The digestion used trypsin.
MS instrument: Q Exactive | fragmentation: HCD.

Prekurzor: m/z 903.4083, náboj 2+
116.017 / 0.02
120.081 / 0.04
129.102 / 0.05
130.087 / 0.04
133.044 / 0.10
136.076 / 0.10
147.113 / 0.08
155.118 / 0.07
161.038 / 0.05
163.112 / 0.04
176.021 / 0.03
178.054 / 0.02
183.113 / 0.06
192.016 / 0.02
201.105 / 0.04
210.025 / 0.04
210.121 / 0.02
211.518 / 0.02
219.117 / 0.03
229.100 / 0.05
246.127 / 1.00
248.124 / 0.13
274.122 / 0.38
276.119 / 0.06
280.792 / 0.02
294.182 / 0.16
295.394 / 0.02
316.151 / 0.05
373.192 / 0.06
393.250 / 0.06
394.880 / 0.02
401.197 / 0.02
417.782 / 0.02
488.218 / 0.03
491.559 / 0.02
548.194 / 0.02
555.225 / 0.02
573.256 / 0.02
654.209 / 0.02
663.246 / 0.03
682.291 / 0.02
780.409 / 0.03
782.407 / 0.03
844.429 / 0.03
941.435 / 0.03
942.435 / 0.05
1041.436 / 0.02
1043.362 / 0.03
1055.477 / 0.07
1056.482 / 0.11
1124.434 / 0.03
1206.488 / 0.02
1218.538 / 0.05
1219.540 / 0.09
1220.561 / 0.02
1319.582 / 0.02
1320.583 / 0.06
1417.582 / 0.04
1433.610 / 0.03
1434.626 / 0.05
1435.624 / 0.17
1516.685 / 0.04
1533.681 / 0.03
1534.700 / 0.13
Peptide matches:
1. C(cam)IVDTYNC(cam)C(cam)NLVFK | 99%
Mods: carbamidomethylation on C1, carbamidomethylation on C8 and carbamidomethylation on C9 | Monoisotopic mass: 1804.7946 Da | Bond coverage: 7 of 13 | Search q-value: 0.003 | Neutral mass: 1804.802 Da | Residues whose order the peaks leave open: C1-I2, T5-C8, C9-L11
Labelled peaks: y1 147.113, y2 294.182, y3 393.250, y6 780.409, y11 1433.610, b2 274.122, b3 373.192, b4 488.218, y1-H2O 129.102, y1-NH3 130.087, a1 133.044, a2 246.127, internal-VDT 316.151, internal-C(cam)C(cam)NL 548.194, immonium F 120.081, immonium Y 136.076